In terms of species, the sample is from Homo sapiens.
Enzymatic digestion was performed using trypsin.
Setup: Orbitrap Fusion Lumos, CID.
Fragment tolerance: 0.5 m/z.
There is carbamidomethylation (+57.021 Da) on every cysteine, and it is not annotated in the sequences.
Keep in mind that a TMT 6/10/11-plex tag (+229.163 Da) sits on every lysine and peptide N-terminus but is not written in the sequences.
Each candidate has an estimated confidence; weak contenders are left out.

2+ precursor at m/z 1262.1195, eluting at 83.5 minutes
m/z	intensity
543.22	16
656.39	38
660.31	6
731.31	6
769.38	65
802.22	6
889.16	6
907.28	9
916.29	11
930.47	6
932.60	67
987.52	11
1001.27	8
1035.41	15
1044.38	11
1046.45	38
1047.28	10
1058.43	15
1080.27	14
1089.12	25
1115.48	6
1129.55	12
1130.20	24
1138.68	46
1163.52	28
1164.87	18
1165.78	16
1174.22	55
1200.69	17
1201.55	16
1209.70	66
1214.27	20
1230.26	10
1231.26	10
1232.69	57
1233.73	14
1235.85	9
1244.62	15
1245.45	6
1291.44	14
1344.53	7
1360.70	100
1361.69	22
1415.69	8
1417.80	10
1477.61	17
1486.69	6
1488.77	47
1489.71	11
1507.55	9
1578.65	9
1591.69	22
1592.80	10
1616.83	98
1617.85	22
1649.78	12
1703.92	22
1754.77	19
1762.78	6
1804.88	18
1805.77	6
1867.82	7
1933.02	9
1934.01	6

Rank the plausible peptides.
QGQIIYNWQGAQSTQDEVAAS
Estimated probability: 98%
Not ruled out: none in contention

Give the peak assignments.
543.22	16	b3
656.39	38	b4
660.31	6	none
731.31	6	none
769.38	65	b5
802.22	6	y8-18
889.16	6	none
907.28	9	y9
916.29	11	none
930.47	6	none
932.60	67	b6
987.52	11	none
1001.27	8	none
1035.41	15	y10
1044.38	11	none
1046.45	38	b7
1047.28	10	b7 isotope
1058.43	15	none
1080.27	14	none
1089.12	25	none
1115.48	6	none
1129.55	12	none
1130.20	24	none
1138.68	46	none
1163.52	28	y12
1164.87	18	none
1165.78	16	none
1174.22	55	none
1200.69	17	none
1201.55	16	none
1209.70	66	none
1214.27	20	none
1230.26	10	none
1231.26	10	none
1232.69	57	b8
1233.73	14	b8 isotope
1235.85	9	none
1244.62	15	none
1245.45	6	none
1291.44	14	y13
1344.53	7	none
1360.70	100	b9
1361.69	22	b9 isotope
1415.69	8	none
1417.80	10	b10
1477.61	17	y14
1486.69	6	none
1488.77	47	b11
1489.71	11	b11 isotope
1507.55	9	none
1578.65	9	none
1591.69	22	y15
1592.80	10	y15 isotope
1616.83	98	b12
1617.85	22	b12 isotope
1649.78	12	none
1703.92	22	b13
1754.77	19	y16
1762.78	6	none
1804.88	18	b14
1805.77	6	b14 isotope
1867.82	7	y17
1933.02	9	b15
1934.01	6	b15 isotope

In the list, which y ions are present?
y9, y10, y12, y13, y14, y15, y16 and y17.

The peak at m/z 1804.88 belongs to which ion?
The peak at m/z 1804.88 is b14: the first 14 residues (QGQIIYNWQGAQST), charge 1+.

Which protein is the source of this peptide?
Gelsolin (GSN, P06396), residues 486 to 506; it is shared, with other genes numbering 1.

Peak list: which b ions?
b3, b4, b5, b6, b7, b8, b9, b10, b11, b12, b13, b14 and b15.